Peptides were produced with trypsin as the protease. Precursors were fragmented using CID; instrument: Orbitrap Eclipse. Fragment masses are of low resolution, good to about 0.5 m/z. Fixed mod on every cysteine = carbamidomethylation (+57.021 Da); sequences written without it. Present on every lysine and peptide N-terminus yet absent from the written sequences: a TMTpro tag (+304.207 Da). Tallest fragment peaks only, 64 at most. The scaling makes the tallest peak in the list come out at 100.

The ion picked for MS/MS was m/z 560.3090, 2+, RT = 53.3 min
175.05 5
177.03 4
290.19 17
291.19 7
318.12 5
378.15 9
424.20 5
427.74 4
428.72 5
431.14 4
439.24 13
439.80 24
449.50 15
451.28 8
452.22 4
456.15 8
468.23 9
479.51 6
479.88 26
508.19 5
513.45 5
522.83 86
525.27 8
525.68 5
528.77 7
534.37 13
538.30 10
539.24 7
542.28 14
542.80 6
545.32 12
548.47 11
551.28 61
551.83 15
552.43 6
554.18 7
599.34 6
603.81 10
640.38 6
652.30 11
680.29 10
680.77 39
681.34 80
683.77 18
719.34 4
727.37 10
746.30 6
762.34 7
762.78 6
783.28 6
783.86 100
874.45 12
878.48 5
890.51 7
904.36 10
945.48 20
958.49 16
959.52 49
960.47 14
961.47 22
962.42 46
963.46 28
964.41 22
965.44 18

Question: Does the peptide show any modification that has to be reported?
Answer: The answer is no.

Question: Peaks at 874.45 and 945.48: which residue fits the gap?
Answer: Measured gap 71.03 versus residue mass 71.04: a match to alanine (A).

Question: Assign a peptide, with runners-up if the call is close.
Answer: YTASFAR
P(correct): 0.99

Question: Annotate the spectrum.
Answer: {"y(1)": 175.05, "b(1)": 468.23, "b(3)": 640.38, "y(6)": 652.30, "b(4)": 727.37, "b(5)": 874.45, "b(6)": 945.48}

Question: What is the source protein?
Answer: Glutamate 5-kinase (proB, A0A291Q8B1), residues 88 to 94.